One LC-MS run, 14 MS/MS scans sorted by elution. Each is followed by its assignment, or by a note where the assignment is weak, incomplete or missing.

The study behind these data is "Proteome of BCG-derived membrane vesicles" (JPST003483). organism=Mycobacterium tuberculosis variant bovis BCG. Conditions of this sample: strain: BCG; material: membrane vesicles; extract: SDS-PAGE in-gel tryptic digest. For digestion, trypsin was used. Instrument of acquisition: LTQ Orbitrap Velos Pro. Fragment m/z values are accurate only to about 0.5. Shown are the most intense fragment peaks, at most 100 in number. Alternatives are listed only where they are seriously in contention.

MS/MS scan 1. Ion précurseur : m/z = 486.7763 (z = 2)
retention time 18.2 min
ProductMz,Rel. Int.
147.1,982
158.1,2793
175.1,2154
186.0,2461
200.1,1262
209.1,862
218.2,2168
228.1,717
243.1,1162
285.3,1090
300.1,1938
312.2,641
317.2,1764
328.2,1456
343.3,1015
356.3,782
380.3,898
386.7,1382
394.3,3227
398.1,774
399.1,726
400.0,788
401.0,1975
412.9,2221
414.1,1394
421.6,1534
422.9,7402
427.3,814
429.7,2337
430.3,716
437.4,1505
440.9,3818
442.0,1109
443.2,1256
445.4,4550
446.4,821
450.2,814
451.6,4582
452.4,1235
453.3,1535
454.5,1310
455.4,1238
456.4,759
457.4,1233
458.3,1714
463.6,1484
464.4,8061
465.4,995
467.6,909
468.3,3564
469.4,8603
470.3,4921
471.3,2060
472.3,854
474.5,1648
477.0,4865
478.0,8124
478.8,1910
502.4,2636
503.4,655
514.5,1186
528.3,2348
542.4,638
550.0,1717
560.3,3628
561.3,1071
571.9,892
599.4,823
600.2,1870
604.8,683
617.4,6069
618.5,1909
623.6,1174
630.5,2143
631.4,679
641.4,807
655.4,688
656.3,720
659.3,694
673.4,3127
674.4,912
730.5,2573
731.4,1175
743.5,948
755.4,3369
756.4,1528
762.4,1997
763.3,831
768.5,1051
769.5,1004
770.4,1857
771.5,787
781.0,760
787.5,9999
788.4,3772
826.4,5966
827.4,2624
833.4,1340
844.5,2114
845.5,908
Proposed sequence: (cam)-GANLDKVAK
Estimated confidence: moderate
Marked peaks: [(147.1, "y1"), (158.1, "a2"), (186.0, "b2"), (218.2, "y2"), (300.1, "b3"), (317.2, "y3"), (394.3, "y7^2"), (445.4, "y4"), (446.4, "y4 13C"), (478.0, "precursor-H2O^2"), (528.3, "b5"), (542.4, "y5-H2O"), (560.3, "y5"), (561.3, "y5 13C"), (655.4, "y6-H2O"), (656.3, "b6"), (673.4, "y6"), (674.4, "y6 13C"), (755.4, "b7"), (756.4, "b7 13C"), (770.4, "y7-NH3"), (771.5, "y7-NH3 13C"), (787.5, "y7"), (788.4, "y7 13C"), (826.4, "b8"), (827.4, "b8 13C")]

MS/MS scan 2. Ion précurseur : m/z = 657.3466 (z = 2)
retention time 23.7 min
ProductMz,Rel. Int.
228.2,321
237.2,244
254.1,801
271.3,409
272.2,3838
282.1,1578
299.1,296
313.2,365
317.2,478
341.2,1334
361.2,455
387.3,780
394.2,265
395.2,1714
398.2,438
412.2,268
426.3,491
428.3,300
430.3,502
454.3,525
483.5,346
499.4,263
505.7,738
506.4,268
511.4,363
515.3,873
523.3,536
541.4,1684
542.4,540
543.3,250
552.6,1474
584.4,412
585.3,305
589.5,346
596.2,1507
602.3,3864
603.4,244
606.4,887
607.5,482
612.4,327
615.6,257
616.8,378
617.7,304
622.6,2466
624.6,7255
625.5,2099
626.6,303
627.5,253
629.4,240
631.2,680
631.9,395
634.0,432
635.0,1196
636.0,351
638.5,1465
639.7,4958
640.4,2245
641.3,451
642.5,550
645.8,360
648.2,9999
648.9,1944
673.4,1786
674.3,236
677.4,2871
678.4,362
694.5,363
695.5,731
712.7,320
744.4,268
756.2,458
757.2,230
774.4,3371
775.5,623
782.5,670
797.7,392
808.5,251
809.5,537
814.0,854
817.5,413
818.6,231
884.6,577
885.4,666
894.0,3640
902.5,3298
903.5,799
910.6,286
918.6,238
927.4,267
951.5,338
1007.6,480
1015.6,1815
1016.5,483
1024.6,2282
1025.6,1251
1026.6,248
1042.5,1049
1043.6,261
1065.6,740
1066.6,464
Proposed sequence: (cam)-QLLQTASQDPR
Estimated confidence: very low
Marked peaks: [(271.3, "a2"), (272.2, "y2"), (282.1, "b2-NH3"), (299.1, "b2"), (387.3, "y3"), (394.2, "b3-H2O"), (395.2, "b3-NH3"), (412.2, "b3"), (515.3, "y4"), (523.3, "b4-NH3"), (584.4, "y5-H2O"), (602.3, "y5"), (603.4, "y5 13C"), (648.2, "precursor-H2O^2"), (673.4, "y6"), (674.3, "y6 13C"), (694.5, "b6-H2O"), (695.5, "b6-NH3"), (774.4, "y7"), (775.5, "y7 13C"), (782.5, "b7-NH3"), (884.6, "y8-H2O"), (885.4, "y8-NH3"), (902.5, "y8"), (903.5, "y8 13C"), (910.6, "b8-NH3"), (927.4, "b8"), (1015.6, "y9"), (1016.5, "y9 13C"), (1024.6, "b9-H2O"), (1025.6, "b9-H2O 13C"), (1042.5, "b9"), (1043.6, "b9 13C")]

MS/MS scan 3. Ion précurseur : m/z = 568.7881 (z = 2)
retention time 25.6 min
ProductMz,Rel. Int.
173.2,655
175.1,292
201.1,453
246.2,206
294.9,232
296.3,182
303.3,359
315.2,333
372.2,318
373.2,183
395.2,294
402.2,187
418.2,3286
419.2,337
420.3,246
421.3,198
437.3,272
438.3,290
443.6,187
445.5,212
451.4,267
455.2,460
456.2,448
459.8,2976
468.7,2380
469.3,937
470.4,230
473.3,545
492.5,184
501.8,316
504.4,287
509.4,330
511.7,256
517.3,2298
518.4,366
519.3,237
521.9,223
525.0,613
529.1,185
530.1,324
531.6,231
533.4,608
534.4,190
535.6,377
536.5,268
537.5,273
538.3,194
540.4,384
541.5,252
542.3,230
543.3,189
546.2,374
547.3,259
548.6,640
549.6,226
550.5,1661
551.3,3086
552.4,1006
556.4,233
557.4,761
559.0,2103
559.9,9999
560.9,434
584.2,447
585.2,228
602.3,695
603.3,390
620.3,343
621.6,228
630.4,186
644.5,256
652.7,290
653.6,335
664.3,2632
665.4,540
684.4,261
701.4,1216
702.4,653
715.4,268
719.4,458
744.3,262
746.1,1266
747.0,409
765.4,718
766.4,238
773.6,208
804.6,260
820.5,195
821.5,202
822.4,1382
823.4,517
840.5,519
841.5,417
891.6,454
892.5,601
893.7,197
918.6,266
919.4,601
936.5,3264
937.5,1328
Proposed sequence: SINGTFVN(deam)GAR
Estimated confidence: very high
Elemental formula: C48H77N15O17
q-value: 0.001
Organism: Mycobacterium tuberculosis
Marked peaks: [(173.2, "a2"), (175.1, "y1"), (201.1, "b2"), (246.2, "y2"), (303.3, "y3"), (315.2, "b3"), (372.2, "b4"), (418.2, "y4"), (419.2, "y4 13C"), (455.2, "b5-H2O"), (459.8, "y9-H2O^2"), (468.7, "y9^2"), (473.3, "b5"), (517.3, "y5"), (518.4, "y5 13C"), (559.9, "precursor-H2O^2"), (602.3, "b6-H2O"), (620.3, "b6"), (664.3, "y6"), (665.4, "y6 13C"), (701.4, "b7-H2O"), (719.4, "b7"), (765.4, "y7"), (766.4, "y7 13C"), (822.4, "y8"), (823.4, "y8 13C"), (919.4, "y9-NH3"), (936.5, "y9"), (937.5, "y9 13C")]

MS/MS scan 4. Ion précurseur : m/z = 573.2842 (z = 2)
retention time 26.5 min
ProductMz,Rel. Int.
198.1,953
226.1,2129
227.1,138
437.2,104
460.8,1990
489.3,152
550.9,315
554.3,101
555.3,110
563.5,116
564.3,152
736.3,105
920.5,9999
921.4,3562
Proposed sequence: (cam)-PAPSAEVFDR
Estimated confidence: very low
Marked peaks: [(198.1, "a2"), (226.1, "b2"), (437.2, "y3"), (460.8, "y8^2"), (920.5, "y8"), (921.4, "y8 13C")]

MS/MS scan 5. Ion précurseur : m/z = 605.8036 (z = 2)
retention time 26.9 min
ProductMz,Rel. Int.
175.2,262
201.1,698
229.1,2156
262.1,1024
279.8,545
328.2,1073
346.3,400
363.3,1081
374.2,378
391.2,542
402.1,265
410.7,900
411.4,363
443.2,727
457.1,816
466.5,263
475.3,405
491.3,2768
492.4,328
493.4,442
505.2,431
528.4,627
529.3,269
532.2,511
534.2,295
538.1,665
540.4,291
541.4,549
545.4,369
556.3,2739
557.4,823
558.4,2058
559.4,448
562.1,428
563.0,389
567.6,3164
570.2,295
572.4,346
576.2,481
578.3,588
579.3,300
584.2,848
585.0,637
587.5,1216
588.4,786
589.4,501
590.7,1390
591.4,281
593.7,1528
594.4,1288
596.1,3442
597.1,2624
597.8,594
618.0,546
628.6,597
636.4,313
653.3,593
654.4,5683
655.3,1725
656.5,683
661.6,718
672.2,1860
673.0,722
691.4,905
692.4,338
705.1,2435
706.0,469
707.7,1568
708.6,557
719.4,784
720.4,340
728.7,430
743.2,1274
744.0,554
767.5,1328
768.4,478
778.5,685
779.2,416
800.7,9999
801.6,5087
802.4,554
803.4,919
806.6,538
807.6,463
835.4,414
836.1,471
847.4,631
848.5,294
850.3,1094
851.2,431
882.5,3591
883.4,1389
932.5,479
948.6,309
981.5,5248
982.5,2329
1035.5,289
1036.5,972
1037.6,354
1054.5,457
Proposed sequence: VEVDIYQTSR picked at isotope +1
Estimated confidence: high
Could also be: FNEFDNLRR, very low
Elemental formula: C52H84N14O19
Marked peaks (first sequence): [(175.2, "y1"), (201.1, "a2"), (229.1, "b2"), (262.1, "y2"), (328.2, "b3"), (363.3, "y3"), (443.2, "b4"), (491.3, "y4"), (492.4, "y4 13C"), (556.3, "b5"), (557.4, "b5 13C"), (596.1, "precursor-H2O^2"), (636.4, "y5-H2O"), (654.4, "y5"), (655.3, "y5 13C"), (691.4, "a6"), (719.4, "b6"), (720.4, "b6 13C"), (767.5, "y6"), (768.4, "y6 13C"), (847.4, "b7"), (848.5, "b7 13C"), (882.5, "y7"), (883.4, "y7 13C"), (948.6, "b8"), (981.5, "y8"), (982.5, "y8 13C"), (1035.5, "b9")]

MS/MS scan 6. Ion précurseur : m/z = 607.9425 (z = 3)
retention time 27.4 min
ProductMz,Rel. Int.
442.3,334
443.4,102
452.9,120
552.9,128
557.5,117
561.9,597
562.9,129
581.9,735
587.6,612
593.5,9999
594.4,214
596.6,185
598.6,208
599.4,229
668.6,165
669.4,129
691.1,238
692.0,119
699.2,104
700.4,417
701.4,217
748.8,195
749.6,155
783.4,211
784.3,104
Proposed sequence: TRPVFVPDADNDPVAR plus an iron(III) ion in place of three protons (+52.911 Da), site not determined
Estimated confidence: low
Marked peaks: [(442.3, "y4"), (443.4, "y4 13C"), (561.9, "y10^2"), (691.1, "b12^2"), (700.4, "b6"), (701.4, "b6 13C")]

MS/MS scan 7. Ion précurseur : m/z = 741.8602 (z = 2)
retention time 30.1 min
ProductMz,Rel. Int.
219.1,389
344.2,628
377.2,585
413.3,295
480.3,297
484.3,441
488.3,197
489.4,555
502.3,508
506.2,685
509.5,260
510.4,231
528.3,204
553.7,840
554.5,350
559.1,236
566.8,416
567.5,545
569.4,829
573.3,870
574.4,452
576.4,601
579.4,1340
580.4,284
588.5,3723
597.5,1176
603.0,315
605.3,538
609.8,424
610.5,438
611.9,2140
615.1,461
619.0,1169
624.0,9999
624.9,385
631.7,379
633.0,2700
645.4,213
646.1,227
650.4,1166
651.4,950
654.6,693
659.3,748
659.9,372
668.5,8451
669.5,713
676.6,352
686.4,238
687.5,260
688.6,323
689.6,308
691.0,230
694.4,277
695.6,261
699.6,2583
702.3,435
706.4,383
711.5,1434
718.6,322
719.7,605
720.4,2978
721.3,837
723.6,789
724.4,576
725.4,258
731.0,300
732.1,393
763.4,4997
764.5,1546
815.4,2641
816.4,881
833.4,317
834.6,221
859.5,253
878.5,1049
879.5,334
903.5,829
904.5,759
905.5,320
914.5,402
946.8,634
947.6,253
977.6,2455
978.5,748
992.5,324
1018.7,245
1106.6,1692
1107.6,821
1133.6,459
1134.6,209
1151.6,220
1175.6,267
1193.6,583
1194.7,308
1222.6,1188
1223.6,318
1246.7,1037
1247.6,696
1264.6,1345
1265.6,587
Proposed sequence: DGAHVVAIDVESAAE
Estimated confidence: very high
Elemental formula: C62H99N17O25
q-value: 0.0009
Organism: Mycobacterium tuberculosis
Marked peaks: [(219.1, "y2"), (377.2, "y4"), (480.3, "b5"), (488.3, "y5-H2O"), (506.2, "y5"), (579.4, "b6"), (580.4, "b6 13C"), (588.5, "b12-H2O^2"), (597.5, "b12^2"), (605.3, "y6"), (624.0, "b13-H2O^2"), (633.0, "b13^2"), (650.4, "b7"), (668.5, "b14^2"), (702.3, "y7-H2O"), (720.4, "y7"), (721.3, "y7 13C"), (763.4, "b8"), (764.5, "b8 13C"), (815.4, "y8-H2O"), (816.4, "y8-H2O 13C"), (833.4, "y8"), (878.5, "b9"), (879.5, "b9 13C"), (977.6, "b10"), (978.5, "b10 13C"), (1106.6, "b11"), (1107.6, "b11 13C"), (1175.6, "b12-H2O"), (1193.6, "b12"), (1194.7, "b12 13C"), (1246.7, "b13-H2O"), (1247.6, "b13-H2O 13C"), (1264.6, "b13"), (1265.6, "b13 13C")]

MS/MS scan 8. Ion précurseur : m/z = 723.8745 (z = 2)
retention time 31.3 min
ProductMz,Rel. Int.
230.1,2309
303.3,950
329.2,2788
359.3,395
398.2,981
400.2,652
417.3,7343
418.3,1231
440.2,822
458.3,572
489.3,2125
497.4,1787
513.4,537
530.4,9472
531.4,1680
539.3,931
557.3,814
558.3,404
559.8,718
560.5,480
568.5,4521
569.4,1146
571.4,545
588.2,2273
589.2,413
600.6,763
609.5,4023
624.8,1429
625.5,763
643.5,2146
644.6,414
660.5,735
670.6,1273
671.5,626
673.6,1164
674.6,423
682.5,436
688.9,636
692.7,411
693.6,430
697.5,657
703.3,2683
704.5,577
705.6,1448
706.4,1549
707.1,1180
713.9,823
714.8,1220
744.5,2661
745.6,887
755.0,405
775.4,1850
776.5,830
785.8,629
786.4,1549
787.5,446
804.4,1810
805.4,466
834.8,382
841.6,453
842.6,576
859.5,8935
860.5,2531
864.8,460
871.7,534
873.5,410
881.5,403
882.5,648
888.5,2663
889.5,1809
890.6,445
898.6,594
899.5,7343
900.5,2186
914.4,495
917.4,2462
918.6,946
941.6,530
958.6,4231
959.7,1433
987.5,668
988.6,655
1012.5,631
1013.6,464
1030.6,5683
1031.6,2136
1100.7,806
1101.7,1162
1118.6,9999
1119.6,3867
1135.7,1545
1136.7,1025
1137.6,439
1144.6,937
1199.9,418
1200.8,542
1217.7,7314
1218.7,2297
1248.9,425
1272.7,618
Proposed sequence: (cam)-TAVC(cam)VDTILNQR
Estimated confidence: moderate
Marked peaks: [(230.1, "b2"), (303.3, "y2"), (329.2, "b3"), (400.2, "y3-NH3"), (417.3, "y3"), (418.3, "y3 13C"), (489.3, "b4"), (513.4, "y4-NH3"), (530.4, "y4"), (531.4, "y4 13C"), (559.8, "y9^2"), (588.2, "b5"), (589.2, "b5 13C"), (609.5, "y10^2"), (643.5, "y5"), (644.6, "y5 13C"), (703.3, "b6"), (714.8, "precursor-H2O^2"), (744.5, "y6"), (745.6, "y6 13C"), (786.4, "b7-H2O"), (787.5, "b7-H2O 13C"), (804.4, "b7"), (805.4, "b7 13C"), (841.6, "y7-H2O"), (859.5, "y7"), (860.5, "y7 13C"), (899.5, "b8-H2O"), (900.5, "b8-H2O 13C"), (917.4, "b8"), (918.6, "b8 13C"), (941.6, "y8-NH3"), (958.6, "y8"), (959.7, "y8 13C"), (1012.5, "b9-H2O"), (1013.6, "b9-H2O 13C"), (1030.6, "b9"), (1031.6, "b9 13C"), (1118.6, "y9"), (1119.6, "y9 13C"), (1144.6, "b10"), (1217.7, "y10"), (1218.7, "y10 13C"), (1272.7, "b11")]

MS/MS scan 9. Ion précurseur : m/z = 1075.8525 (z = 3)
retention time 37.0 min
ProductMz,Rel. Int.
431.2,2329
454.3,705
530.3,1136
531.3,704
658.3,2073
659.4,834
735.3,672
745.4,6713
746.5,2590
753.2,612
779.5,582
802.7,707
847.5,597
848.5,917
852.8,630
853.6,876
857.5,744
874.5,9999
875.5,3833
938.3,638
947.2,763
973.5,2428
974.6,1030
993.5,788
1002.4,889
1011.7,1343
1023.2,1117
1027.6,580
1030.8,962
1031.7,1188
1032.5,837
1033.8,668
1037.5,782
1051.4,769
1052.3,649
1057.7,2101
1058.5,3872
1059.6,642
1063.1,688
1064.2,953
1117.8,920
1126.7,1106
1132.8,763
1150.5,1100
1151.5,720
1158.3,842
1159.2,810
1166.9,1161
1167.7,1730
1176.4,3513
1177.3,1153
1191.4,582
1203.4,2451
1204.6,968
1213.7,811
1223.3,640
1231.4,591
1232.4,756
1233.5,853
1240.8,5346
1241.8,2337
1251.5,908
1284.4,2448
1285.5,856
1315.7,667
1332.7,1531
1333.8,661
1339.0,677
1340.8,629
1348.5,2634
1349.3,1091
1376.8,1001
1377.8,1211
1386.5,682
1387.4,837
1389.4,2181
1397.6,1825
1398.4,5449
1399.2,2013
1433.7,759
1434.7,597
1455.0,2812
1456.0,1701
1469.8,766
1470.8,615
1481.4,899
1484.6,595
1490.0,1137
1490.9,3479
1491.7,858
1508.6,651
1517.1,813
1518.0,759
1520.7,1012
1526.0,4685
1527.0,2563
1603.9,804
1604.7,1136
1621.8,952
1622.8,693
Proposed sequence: DPLKPEVTFADYQ(deam)VTSTEETVESQVNAAR
Estimated confidence: moderate
Could also be: DPLKPEVTFADYQVTSTEETVESQVNAAR picked at isotope +1, very low
The 1 Da shift has two readings: isotope or deamidation.
Marked peaks (first sequence): [(431.2, "y4"), (454.3, "b4"), (530.3, "y5"), (658.3, "y6"), (659.4, "y6 13C"), (745.4, "y7"), (746.5, "y7 13C"), (753.2, "b13^2"), (779.5, "b7"), (853.6, "b15^2"), (857.5, "y8-NH3"), (874.5, "y8"), (875.5, "y8 13C"), (973.5, "y9"), (974.6, "y9 13C"), (1027.6, "b9"), (1167.7, "b21-H2O^2"), (1176.4, "b21^2"), (1213.7, "b11"), (1240.8, "b22^2"), (1284.4, "b23^2"), (1315.7, "y12-NH3"), (1332.7, "y12"), (1333.8, "y12 13C"), (1348.5, "b24^2"), (1377.8, "y25-H2O^2"), (1398.4, "b25^2"), (1433.7, "y13"), (1434.7, "y13 13C"), (1490.9, "b27^2"), (1520.7, "y14"), (1526.0, "b28^2"), (1604.7, "b14"), (1621.8, "y15"), (1622.8, "y15 13C")]

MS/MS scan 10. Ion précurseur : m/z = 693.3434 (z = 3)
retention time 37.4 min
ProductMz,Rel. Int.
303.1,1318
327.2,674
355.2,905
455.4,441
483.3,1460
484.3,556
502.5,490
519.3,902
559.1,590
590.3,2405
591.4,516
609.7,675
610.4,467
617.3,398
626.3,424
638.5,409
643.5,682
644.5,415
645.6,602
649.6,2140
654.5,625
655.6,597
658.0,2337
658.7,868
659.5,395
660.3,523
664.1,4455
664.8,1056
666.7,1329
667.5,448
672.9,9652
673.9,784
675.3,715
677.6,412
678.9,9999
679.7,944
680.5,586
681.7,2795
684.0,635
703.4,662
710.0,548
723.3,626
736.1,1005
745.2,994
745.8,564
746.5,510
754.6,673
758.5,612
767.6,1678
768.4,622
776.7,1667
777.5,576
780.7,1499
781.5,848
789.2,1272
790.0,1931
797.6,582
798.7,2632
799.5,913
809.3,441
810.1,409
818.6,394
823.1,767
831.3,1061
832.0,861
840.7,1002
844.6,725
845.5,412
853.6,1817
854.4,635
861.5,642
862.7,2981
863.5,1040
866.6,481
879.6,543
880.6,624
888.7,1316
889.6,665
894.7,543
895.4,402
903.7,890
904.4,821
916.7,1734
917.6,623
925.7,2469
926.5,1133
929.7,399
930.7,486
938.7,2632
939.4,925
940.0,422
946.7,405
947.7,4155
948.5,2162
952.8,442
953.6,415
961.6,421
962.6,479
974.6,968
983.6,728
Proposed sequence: unknown

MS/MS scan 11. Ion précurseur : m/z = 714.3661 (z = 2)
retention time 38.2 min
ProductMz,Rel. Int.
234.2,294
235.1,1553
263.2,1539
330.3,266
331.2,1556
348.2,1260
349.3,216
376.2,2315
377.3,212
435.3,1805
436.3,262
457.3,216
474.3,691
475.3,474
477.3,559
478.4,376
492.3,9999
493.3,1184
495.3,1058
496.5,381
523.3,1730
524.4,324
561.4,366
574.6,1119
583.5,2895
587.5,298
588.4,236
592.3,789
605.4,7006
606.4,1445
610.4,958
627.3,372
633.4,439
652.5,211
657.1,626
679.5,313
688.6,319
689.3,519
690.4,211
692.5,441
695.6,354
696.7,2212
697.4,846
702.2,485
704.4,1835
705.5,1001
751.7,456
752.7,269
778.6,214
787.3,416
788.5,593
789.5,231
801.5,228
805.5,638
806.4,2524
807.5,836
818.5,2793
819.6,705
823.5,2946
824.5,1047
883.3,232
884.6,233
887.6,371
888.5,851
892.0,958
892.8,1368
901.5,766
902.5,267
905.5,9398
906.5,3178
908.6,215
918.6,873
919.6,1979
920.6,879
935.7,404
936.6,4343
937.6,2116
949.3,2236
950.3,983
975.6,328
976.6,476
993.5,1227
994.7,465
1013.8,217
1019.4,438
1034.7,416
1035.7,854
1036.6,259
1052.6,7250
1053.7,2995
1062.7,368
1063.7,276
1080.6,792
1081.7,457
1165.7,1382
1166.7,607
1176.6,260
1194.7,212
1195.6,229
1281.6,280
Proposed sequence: N(deam)FLFSNVIGSNSK
Estimated confidence: very high
Elemental formula: C64H98N16O21
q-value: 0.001
Organism: Mycobacterium tuberculosis
Marked peaks: [(234.2, "y2"), (235.1, "a2"), (263.2, "b2"), (330.3, "y3-H2O"), (331.2, "y3-NH3"), (348.2, "y3 or a3"), (376.2, "b3"), (377.3, "b3 13C"), (435.3, "y4"), (436.3, "y4 13C"), (474.3, "y5-H2O"), (492.3, "y5"), (493.3, "y5 13C"), (495.3, "a4"), (523.3, "b4"), (524.4, "b4 13C"), (583.5, "y11^2"), (592.3, "b5-H2O"), (605.4, "y6"), (606.4, "y6 13C"), (610.4, "b5"), (704.4, "y7"), (801.5, "y8-NH3"), (805.5, "b7-H2O"), (806.4, "b7-NH3"), (807.5, "b7-NH3 13C"), (818.5, "y8"), (819.6, "y8 13C"), (823.5, "b7"), (824.5, "b7 13C"), (888.5, "y9-NH3"), (905.5, "y9"), (906.5, "y9 13C"), (908.6, "a8"), (918.6, "b8-H2O"), (919.6, "b8-NH3"), (920.6, "b8-NH3 13C"), (936.6, "b8"), (937.6, "b8 13C"), (975.6, "b9-H2O"), (976.6, "b9-NH3"), (993.5, "b9"), (994.7, "b9 13C"), (1052.6, "y10"), (1053.7, "y10 13C"), (1080.6, "b10"), (1081.7, "b10 13C"), (1165.7, "y11"), (1176.6, "b11-H2O"), (1194.7, "b11"), (1281.6, "b12")]

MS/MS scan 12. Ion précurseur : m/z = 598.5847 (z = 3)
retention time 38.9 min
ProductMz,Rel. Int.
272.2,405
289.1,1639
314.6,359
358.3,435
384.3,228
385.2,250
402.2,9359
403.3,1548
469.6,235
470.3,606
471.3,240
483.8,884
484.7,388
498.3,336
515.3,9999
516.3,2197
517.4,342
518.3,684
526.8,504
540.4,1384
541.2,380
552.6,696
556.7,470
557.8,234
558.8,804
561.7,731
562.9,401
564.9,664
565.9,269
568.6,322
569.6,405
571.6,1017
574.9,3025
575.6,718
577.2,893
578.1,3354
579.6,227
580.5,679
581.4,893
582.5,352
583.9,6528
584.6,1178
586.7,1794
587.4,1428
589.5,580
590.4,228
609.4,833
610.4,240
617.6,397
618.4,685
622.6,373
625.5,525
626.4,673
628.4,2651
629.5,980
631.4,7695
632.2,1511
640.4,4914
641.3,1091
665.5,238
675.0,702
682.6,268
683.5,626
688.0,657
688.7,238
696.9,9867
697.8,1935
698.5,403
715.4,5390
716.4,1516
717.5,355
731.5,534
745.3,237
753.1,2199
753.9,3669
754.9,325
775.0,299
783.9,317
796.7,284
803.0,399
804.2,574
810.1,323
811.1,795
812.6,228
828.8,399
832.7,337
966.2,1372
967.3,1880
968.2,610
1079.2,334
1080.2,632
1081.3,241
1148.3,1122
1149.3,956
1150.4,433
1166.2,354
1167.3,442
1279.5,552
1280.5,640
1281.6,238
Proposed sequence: no reliable match

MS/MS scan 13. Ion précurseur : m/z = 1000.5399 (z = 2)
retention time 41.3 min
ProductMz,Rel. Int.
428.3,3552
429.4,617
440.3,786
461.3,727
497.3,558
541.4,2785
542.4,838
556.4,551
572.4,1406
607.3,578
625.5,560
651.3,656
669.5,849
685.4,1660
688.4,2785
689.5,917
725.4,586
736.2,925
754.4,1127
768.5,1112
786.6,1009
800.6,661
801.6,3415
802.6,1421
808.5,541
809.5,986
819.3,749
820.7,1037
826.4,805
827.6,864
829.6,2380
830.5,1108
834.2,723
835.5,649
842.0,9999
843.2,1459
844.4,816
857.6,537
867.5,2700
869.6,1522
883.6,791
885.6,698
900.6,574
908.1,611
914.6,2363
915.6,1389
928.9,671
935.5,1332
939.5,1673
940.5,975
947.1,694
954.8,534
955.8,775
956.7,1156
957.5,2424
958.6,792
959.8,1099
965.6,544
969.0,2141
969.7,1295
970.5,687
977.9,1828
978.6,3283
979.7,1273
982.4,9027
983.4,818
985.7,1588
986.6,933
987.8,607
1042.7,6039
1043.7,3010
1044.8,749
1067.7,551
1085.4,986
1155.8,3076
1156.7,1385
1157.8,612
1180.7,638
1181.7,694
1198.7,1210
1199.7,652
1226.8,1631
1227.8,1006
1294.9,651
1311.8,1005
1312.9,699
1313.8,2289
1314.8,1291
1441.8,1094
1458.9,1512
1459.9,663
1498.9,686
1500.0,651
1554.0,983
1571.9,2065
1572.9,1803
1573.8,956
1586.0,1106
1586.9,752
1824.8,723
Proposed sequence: GNEISGGASALGALLM(ox)LPGVR picked at isotope +1
Estimated confidence: very high
Elemental formula: C85H147N25O28S
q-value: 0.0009
Organism: Mycobacterium tuberculosis
Marked peaks: [(428.3, "y4"), (429.4, "y4 13C"), (541.4, "y5"), (542.4, "y5 13C"), (669.5, "b8-NH3"), (688.4, "y6"), (689.5, "y6 13C"), (801.6, "y7"), (802.6, "y7 13C"), (826.4, "b10-H2O"), (914.6, "y8"), (915.6, "y8 13C"), (939.5, "b11-H2O"), (957.5, "b11"), (958.6, "b11 13C"), (985.7, "y9"), (986.6, "y9 13C"), (1042.7, "y10"), (1043.7, "y10 13C"), (1067.7, "b13-H2O"), (1155.8, "y11"), (1156.7, "y11 13C"), (1180.7, "b14-H2O"), (1181.7, "b14-NH3"), (1198.7, "b14"), (1199.7, "b14 13C"), (1226.8, "y12"), (1227.8, "y12 13C"), (1311.8, "b15"), (1312.9, "b15 13C"), (1313.8, "y13"), (1314.8, "y13 13C"), (1441.8, "b16-NH3 or y15"), (1458.9, "b16"), (1459.9, "b16 13C"), (1498.9, "y16"), (1500.0, "y16 13C"), (1554.0, "b17-H2O"), (1571.9, "b17"), (1572.9, "b17 13C"), (1586.0, "y17"), (1586.9, "y17 13C")]

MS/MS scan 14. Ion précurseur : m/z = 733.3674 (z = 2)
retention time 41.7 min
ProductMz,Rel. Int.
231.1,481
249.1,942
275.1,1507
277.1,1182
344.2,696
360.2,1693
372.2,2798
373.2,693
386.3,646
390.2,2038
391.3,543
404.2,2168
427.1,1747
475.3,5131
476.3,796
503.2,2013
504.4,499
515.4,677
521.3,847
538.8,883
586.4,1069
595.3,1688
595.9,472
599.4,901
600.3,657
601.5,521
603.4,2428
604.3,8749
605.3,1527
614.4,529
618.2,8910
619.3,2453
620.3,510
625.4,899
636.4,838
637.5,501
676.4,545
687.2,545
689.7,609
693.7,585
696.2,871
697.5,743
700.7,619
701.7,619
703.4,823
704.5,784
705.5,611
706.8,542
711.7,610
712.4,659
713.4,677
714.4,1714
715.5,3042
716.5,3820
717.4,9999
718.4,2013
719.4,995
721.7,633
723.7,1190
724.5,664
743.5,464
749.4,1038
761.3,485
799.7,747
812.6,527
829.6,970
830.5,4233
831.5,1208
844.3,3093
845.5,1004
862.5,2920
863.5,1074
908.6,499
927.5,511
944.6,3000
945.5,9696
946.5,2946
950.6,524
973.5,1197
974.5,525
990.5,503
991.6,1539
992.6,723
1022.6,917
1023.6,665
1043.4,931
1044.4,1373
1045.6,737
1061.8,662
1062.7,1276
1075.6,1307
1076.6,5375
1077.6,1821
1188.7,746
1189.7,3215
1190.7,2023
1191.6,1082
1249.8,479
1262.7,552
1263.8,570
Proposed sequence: EFLMDLLQ(deam)AEAGK
Estimated confidence: very high
Elemental formula: C65H104N14O22S
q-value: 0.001
Organism: Mycobacterium tuberculosis
Marked peaks: [(249.1, "a2"), (275.1, "y3"), (277.1, "b2"), (372.2, "b3-H2O"), (386.3, "y4-H2O"), (390.2, "b3"), (391.3, "b3 13C"), (404.2, "y4"), (475.3, "y5"), (476.3, "y5 13C"), (521.3, "b4"), (538.8, "y10^2"), (586.4, "y6-H2O or y11-H2O^2"), (604.3, "y6"), (605.3, "y6 13C"), (618.2, "b5-H2O"), (619.3, "b5-H2O 13C"), (636.4, "b5"), (717.4, "y7"), (718.4, "y7 13C"), (749.4, "b6"), (812.6, "y8-H2O"), (830.5, "y8"), (831.5, "y8 13C"), (862.5, "b7"), (863.5, "b7 13C"), (927.5, "y9-H2O"), (945.5, "y9"), (946.5, "y9 13C"), (973.5, "b8-H2O"), (991.6, "b8"), (992.6, "b8 13C"), (1062.7, "b9"), (1076.6, "y10"), (1077.6, "y10 13C"), (1189.7, "y11"), (1190.7, "y11 13C"), (1262.7, "b11")]